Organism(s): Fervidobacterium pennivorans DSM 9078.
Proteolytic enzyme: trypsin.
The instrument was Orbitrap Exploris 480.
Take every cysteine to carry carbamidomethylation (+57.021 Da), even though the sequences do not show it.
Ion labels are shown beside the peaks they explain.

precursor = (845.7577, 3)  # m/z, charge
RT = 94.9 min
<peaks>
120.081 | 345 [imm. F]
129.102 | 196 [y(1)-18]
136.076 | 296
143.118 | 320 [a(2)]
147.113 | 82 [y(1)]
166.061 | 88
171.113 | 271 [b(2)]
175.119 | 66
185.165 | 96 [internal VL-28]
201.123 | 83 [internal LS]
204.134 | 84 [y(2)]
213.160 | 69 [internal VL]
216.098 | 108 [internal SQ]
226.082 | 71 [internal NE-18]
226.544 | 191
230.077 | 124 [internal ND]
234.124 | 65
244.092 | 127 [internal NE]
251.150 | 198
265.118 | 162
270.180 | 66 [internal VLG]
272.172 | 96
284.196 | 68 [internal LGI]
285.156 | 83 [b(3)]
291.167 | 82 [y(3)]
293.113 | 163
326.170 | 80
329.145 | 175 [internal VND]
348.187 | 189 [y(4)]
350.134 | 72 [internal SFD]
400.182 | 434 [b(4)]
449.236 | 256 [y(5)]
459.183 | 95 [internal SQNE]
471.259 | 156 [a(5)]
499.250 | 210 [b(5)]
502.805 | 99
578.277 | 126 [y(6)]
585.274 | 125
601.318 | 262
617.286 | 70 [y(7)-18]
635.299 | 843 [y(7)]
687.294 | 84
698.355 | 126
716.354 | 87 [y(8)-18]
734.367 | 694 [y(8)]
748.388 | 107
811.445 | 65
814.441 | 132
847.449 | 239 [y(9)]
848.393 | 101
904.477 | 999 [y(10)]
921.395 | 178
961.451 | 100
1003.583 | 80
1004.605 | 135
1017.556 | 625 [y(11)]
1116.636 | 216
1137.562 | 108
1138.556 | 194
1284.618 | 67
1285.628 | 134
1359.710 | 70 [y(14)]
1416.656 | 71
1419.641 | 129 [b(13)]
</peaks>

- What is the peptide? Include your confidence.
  {"AVNDVSFDLSQNEVLGIVGETGSGK": "99%"}
Likely interfering peptide: IHSLKPDLVIMFGGFQFPEVEK/3 at m/z 844.45, with b(2) 251.150, y(5) 601.318, y(6) 748.388, y(10) 1137.562, y(11) 1284.618